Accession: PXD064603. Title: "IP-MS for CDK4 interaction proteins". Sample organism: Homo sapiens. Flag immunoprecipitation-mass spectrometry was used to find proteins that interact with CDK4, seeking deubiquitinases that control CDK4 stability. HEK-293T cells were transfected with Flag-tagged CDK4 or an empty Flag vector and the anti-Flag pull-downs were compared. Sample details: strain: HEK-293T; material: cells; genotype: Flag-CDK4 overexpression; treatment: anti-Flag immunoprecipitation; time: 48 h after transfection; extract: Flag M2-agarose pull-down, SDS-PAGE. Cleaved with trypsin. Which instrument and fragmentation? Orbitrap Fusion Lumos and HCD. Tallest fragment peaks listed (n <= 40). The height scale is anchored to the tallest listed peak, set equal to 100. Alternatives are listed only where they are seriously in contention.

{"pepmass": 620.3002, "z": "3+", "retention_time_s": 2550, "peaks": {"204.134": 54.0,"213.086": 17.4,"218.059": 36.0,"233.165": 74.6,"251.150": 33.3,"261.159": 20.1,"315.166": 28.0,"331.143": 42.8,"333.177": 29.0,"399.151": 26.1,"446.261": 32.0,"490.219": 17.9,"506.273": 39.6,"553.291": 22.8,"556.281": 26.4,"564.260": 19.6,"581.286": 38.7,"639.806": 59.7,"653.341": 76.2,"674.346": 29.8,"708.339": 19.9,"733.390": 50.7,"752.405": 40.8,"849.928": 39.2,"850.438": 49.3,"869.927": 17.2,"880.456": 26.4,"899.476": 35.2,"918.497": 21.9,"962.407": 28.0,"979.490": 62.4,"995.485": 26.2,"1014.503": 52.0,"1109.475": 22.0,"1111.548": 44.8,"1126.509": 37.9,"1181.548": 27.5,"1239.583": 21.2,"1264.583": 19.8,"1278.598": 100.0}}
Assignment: C(+57.02)GILHPGEDFLC(+71.04)LEGK (leaning); C(+57.02)GIIHPGEDFLC(+71.04)LEGK (doubtful)
These differ only by I and L, which have the same mass.
Peak annotations (first sequence): 204.13 -> y2; 333.18 -> y3; 446.26 -> y4; 733.39 -> y6; 880.46 -> y7; 995.49 -> y8; 1181.55 -> y10; 1278.60 -> y11; 639.81 -> y11²⁺; 708.34 -> y12²⁺; 849.93 -> y15²⁺; 218.06 -> b2; 331.14 -> b3; 581.29 -> b5; 490.22 -> b9²⁺; 1239.58 -> b11; 315.17 -> y3-H2O; 553.29 -> a5; 233.17 -> FL-CO internal; 251.15 -> LH internal; 261.16 -> FL internal; 399.15 -> PGED internal